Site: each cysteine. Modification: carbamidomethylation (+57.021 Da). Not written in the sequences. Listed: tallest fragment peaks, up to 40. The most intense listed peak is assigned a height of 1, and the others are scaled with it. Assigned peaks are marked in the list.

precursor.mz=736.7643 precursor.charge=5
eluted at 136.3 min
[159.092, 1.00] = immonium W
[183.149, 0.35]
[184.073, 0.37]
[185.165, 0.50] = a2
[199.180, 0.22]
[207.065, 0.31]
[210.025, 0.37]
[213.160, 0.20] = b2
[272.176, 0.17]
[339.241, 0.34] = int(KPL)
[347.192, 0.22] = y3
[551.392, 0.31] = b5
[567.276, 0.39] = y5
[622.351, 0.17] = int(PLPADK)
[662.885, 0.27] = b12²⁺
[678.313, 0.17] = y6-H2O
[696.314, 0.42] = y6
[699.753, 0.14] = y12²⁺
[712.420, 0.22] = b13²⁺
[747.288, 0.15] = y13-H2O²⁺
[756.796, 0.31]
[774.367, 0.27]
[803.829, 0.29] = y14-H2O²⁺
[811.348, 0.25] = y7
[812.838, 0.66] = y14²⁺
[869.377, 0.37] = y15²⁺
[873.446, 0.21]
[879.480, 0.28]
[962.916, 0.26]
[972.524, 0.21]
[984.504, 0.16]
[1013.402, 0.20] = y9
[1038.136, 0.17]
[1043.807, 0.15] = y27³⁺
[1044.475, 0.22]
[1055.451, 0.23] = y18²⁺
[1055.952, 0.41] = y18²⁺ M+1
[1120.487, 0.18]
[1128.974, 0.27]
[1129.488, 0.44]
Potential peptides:
  LVKPLPADKFNTVFGEWILIEAFSDDEGYAEK and a calcium ion in place of two protons (+37.947 Da), position not fixed by the fragments, 40%
Observed mass: 3678.785 Da

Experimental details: Species sampled: Salmo salar. Recorded for this sample: material: blood plasma. Cleavage enzyme: trypsin. MS used: Q Exactive.